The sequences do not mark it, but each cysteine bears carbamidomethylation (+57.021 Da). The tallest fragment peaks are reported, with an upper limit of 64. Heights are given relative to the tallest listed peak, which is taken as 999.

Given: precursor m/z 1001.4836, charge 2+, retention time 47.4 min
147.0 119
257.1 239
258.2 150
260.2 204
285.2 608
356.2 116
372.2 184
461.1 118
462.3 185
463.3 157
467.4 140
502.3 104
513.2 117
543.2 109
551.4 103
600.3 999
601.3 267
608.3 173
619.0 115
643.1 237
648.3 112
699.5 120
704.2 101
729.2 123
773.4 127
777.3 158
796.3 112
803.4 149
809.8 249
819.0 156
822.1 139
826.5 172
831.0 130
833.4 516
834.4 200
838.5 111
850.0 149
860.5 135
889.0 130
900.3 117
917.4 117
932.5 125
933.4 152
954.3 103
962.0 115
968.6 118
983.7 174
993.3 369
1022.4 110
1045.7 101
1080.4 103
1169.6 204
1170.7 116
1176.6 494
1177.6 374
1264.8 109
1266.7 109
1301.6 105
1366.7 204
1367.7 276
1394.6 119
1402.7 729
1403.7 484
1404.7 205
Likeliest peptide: HFSLDPEPFVGGAGESDIK
Posterior probability: 99%
Close rivals: none
Chemical formula: C90H132N22O30; Calculated mass: 2000.9480 Da; Precursor mass error: +2.3 ppm; Intensity explained: 50%; Precursor neutral mass: 2000.953 Da; Order not fixed by the main ion series: H1-F2, L4-D5, P6-E7, P8-F9, G11-A13, G14-E15, S16-D17
Peak identities: y(1) 147.0; y(2) 260.2; y(4) 462.3; y(6) 648.3; y(9) 833.4; y(10) 932.5; y(12) 1176.6; y(14) 1402.7; b(2) 285.2; b(3) 372.2; b(5) 600.3; b(7) 826.5; b(10) 1169.6; a(2) 257.1; b(5) isotope 601.3; y(9) isotope 834.4; b(10) isotope 1170.7; y(12) isotope 1177.6; y(14) isotope 1403.7

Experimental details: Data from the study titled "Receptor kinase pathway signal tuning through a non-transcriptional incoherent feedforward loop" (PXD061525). Origin (species): Arabidopsis thaliana. Recorded for this sample: treatment: CLE45 peptide; material: roots; dose: 20 nM; time: 3 h treatment; extract: anti-GFP immunoprecipitate, gel lane 15-250 kDa. Peptides were generated by digestion with trypsin. Instrument used: Orbitrap Fusion. Low-resolution MS/MS; allow 0.5 m/z on fragment masses.